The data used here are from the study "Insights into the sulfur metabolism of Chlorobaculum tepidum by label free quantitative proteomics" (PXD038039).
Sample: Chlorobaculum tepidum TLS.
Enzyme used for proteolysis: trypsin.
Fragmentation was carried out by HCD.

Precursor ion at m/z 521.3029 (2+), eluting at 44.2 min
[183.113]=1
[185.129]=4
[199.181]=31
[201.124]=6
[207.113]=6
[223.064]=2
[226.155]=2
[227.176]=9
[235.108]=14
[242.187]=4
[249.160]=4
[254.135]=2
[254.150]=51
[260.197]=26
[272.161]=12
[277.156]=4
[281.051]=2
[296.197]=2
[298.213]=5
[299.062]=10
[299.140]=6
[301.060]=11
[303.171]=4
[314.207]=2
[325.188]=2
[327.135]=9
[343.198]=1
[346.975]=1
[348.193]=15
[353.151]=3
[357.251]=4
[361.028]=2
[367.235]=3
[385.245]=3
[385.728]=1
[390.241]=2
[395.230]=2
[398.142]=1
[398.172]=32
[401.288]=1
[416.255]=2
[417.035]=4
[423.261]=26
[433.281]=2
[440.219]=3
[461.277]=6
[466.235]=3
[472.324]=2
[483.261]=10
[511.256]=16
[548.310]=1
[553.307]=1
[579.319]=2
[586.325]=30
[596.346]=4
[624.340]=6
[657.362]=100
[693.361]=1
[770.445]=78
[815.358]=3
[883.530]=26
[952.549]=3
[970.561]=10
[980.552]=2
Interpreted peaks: 657.36 -> y5; 770.45 -> y6; 254.15 -> b3-H2O; 398.17 -> internal-AYY; 199.18 -> internal-LI-CO; 586.33 -> y4; 423.26 -> y3; 260.20 -> y2; 883.53 -> y7; 511.26 -> internal-IAYY; 348.19 -> internal-IAY; 235.11 -> internal-AY; 272.16 -> b3; 970.56 -> y8; 227.18 -> internal-LI; 327.14 -> internal-YY; 201.12 -> internal-SL; 299.14 -> internal-YY-CO; 207.11 -> internal-AY-CO; 461.28 -> internal-LIAY; 298.21 -> internal-LIA; 242.19 -> y2-H2O; 185.13 -> internal-IA; 249.16 -> internal-YL-CO; 277.16 -> internal-YL; 357.25 -> a4; 367.24 -> b4-H2O; 952.55 -> y8-H2O; 385.25 -> b4; 440.22 -> internal-YYL; 314.21 -> internal-SLI; 296.20 -> internal-SLI-H2O; 385.73 -> y6++; 183.11 -> internal-SL-H2O
Putative IDs:
1. ASLIAYYLK (confidence 0.99)
Calculated mass: 1040.5906 Da
Precursor error: +0.6 ppm
Matched intensity: 86%
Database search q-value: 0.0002
Precursor neutral mass: 1040.591 Da